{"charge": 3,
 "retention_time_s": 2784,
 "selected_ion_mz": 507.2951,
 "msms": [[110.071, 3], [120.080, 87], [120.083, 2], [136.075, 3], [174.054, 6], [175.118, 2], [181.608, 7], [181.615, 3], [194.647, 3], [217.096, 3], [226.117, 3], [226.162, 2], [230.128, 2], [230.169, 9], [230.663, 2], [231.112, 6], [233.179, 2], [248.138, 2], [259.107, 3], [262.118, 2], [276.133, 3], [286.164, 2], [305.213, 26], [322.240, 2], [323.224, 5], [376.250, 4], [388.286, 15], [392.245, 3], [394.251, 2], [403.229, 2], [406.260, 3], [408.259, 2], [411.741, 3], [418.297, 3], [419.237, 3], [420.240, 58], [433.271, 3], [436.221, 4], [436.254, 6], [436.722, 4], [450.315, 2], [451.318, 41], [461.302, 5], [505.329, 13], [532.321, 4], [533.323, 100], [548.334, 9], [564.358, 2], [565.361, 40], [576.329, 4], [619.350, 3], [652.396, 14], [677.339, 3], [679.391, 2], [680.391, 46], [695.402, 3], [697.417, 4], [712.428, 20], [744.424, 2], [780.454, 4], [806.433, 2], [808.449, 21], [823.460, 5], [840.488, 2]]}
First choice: [TMTpro]-DLFQFNK[TMTpro] (confidence 99%)
PTMs: a TMTpro tag on the N-terminus and a TMTpro tag on K7
Elemental formula: C59[13C]14H112N12[15N]4O18
Error: -3.7 ppm
Bonds covered: 6 of 6
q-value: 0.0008
Species: Homo sapiens
Precursor neutral mass: 1518.863 Da
Residues the ladder does not order: none
Annotated peaks:
* 120.080 = F immonium
* 226.162 = y(1)²⁺
* 248.138 = internal-FQ-CO
* 262.118 = internal-FN
* 276.133 = internal-FQ
* 305.213 = tag ion
* 392.245 = a(1)
* 420.240 = b(1)
* 451.318 = y(1)
* 505.329 = a(2)
* 533.323 = b(2)
* 548.334 = y(2)-NH3
* 565.361 = y(2)
* 652.396 = a(3)
* 680.391 = b(3)
* 695.402 = y(3)-NH3
* 712.428 = y(3)
* 780.454 = a(4)
* 808.449 = b(4)
* 823.460 = y(4)-NH3
* 840.488 = y(4)

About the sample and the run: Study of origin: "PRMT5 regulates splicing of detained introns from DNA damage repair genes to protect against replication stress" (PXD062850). The specimen is from Homo sapiens. Conditions of this sample: material: Merkel cell carcinoma cells. Digestion enzyme: trypsin. Fragmentation by HCD; spectra measured on Orbitrap Eclipse.